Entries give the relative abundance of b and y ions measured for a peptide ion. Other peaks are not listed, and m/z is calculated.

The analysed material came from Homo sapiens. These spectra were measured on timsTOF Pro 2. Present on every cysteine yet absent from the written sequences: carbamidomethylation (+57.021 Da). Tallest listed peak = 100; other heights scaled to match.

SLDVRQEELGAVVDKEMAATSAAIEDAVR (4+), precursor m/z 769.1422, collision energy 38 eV
(316.150,29) b3
(345.224,85) y3
(351.693,22) y6++
(387.211,63) y7++
(414.714,22) b7++
(415.219,25) b4
(460.251,60) y4
(564.288,41) b10++
(571.320,9) b5
(589.294,100) y5
(599.807,18) b11++
(699.378,39) b6
(702.378,79) y6
(756.389,11) b14++
(773.415,61) y7
(828.421,46) b7
(839.409,26) y16++
(844.452,27) y8
(884.957,21) b16++
(931.484,30) y9
(950.478,19) b17++
(957.464,19) b8
(985.996,35) b18++
(1002.507,24) y20++
(1021.515,70) b19++
(1032.532,35) y10
(1070.548,10) b9
(1072.039,38) b20++
(1103.569,34) y11
(1115.555,25) b21++
(1127.569,11) b10
(1151.073,26) b22++
(1174.606,18) y12
(1186.592,36) b23++
(1188.092,37) y23++
(1198.606,67) b11
(1297.675,33) b12
(1307.655,9) b25++
(1396.743,9) b13
(1511.770,19) b14
(1677.811,50) y16

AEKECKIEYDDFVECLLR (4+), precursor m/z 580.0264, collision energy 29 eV
(288.203,52) y2
(329.182,30) b3
(373.679,60) b6++
(401.287,28) y3
(561.318,55) y4
(576.274,47) b9++
(633.787,68) b10++
(690.360,100) y5
(691.301,14) b11++
(746.350,34) b6
(789.429,23) y6
(988.477,27) b8
(1528.662,32) b12

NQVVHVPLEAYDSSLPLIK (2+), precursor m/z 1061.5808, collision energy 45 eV
(342.177,76) b3
(441.246,79) b4
(470.334,38) y4
(578.305,34) b5
(677.373,38) b6
(1445.789,100) y13

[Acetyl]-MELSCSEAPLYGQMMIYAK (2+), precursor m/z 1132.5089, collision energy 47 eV
(381.213,50) y3
(416.185,100) b3
(494.297,47) y4
(1104.522,60) y9
(1314.658,59) y11
(1601.770,74) y14

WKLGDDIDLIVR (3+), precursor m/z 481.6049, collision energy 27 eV
(274.187,46) y2
(387.271,51) y3
(428.266,13) b3
(500.355,100) y4
(615.382,83) y5
(715.341,37) b6
(728.466,8) y6
(943.452,6) b8
(1015.542,27) y9

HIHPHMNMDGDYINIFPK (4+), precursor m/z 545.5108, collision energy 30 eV
(251.150,63) b2
(388.209,70) b3
(391.234,63) y3
(618.361,79) y5
(1066.557,100) y9